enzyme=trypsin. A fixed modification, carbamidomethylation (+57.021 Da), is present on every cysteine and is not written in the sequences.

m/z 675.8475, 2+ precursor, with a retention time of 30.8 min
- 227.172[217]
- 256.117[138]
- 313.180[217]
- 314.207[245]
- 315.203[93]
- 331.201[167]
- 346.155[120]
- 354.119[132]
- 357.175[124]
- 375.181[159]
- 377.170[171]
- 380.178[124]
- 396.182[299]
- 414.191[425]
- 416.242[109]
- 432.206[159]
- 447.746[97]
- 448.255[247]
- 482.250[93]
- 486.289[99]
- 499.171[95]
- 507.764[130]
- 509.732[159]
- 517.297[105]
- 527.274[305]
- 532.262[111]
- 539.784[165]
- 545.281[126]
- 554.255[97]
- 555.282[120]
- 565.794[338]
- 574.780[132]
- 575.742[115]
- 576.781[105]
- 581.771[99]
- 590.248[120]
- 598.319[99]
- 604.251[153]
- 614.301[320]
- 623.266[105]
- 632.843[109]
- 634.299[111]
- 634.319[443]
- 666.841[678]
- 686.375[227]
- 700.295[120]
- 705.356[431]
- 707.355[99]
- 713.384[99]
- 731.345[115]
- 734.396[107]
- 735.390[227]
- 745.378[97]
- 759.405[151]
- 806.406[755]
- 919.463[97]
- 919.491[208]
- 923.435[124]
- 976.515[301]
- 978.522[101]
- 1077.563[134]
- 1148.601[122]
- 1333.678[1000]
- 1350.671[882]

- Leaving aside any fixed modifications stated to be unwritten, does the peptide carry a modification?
  No, none to report.

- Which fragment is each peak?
  448.255 (y4), 634.319 (y6), 705.356 (y7), 806.406 (y8), 919.491 (y9), 976.515 (y10), 1077.563 (y11), 1148.601 (y12), 375.181 (b4), 432.206 (b5), 545.281 (y5-H2O), 565.794 (y12-H2O²⁺), 357.175 (b4-H2O), 414.191 (b5-H2O), 527.274 (b6-H2O), 666.841 (parent-H2O²⁺)

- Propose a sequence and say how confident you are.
  TTATGITAADAMVK (0.99)

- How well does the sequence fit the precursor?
  Error in ppm: -4.2 (calculated m/z 675.8503).

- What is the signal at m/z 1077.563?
  At m/z 1077.563 the ion is y11, which denotes the last 11 residues (TGITAADAMVK), charge 1+.

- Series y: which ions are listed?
  y4, y6, y7, y8, y9, y10, y11 and y12.